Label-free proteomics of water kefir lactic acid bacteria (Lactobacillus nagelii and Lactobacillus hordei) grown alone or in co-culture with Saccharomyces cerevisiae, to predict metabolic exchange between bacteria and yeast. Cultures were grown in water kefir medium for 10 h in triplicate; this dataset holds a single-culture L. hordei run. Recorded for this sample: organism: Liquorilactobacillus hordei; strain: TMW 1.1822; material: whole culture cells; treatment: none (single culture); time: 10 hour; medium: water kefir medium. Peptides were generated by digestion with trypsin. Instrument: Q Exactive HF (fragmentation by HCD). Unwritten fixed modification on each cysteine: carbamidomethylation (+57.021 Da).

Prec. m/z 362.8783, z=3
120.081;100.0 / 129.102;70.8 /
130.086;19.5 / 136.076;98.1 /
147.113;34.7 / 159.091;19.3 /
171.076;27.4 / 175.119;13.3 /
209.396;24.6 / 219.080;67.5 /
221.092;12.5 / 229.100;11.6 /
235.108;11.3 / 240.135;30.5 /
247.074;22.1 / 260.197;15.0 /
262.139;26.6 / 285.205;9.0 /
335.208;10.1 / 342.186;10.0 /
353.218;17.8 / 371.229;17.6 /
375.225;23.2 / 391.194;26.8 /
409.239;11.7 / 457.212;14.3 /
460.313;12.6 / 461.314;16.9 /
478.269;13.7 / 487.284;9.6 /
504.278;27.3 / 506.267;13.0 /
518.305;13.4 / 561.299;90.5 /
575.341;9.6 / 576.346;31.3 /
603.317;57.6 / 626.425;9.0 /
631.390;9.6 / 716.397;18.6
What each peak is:
129.102 → y1-H2O
130.086 → y1-NH3
147.113 → y1
262.139 → y2
342.186 → int(LPM)
353.218 → b3-H2O
371.229 → b3
375.225 → y3
457.212 → int(PMID)
478.269 → y8-H2O^2+
506.267 → y4
603.317 → y5
716.397 → y6
Suggested sequence: IEKLPMIDK, very high, 99%
Chemical formula: C49H87N11O14S | Precursor error: -2.2 ppm | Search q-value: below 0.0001 | Stretches of unproven order: I1-K3